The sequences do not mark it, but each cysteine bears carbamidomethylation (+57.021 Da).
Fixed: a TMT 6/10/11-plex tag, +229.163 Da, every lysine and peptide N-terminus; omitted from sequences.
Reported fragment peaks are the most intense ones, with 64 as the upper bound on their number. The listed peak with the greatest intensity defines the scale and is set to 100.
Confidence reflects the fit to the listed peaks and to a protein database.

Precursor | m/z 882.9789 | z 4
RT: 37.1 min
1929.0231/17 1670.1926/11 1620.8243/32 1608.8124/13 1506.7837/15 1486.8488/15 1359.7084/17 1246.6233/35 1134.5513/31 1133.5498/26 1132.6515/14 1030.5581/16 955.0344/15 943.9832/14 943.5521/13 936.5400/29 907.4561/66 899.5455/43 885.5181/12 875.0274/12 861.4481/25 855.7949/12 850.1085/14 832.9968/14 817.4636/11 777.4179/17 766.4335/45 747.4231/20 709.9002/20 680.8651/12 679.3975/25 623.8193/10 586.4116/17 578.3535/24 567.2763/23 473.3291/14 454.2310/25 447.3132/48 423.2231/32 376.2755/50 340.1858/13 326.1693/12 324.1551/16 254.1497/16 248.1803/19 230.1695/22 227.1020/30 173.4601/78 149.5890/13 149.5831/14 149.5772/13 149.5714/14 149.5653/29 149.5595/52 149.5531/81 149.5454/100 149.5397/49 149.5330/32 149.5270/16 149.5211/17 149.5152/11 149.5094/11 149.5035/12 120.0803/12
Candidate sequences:
- ELFQCPELLFNPPEVPGLSPVGLSTMAK - 99%
Formula: C156[13C]8H260N34[15N]2O45S2 | Matched intensity: 40% | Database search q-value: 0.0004 | From protein: Actin-like protein 9 (ACTL9, Q8TC94) | Location: 293-320 | Protein's organism: Homo sapiens | Observed mass: 3527.886 Da | Order not fixed by the main ion series: E1-Q4, P6-E7, P12-V15, P16-S19, P20-V21, G22-L23
Fragment matches:
376.2755  y1
447.3132  y2
578.3535  y3
679.3975  y4
766.4335  y5
936.5400  y7
1132.6515  y9
1486.8488  y13
955.0344  y17^2
747.4231  b4
907.4561  b5
1133.5498  b7
1246.6233  b8
1359.7084  b9
1506.7837  b10
1620.8243  b11
254.1497  internal VPG
324.1551  internal PPE
326.1693  internal PEV
340.1858  internal PEL
423.2231  internal PPEV
120.0803  imm. F
230.1695  cleaved tag
1134.5513  b7 M+1

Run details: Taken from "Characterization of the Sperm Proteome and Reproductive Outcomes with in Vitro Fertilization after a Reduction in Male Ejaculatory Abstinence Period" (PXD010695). Organism(s): Homo sapiens. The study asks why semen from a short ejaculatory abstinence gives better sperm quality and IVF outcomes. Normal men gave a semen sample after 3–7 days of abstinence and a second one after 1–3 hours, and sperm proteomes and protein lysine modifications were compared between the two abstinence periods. The sample was digested using trypsin. Instrument: Orbitrap Fusion, HCD.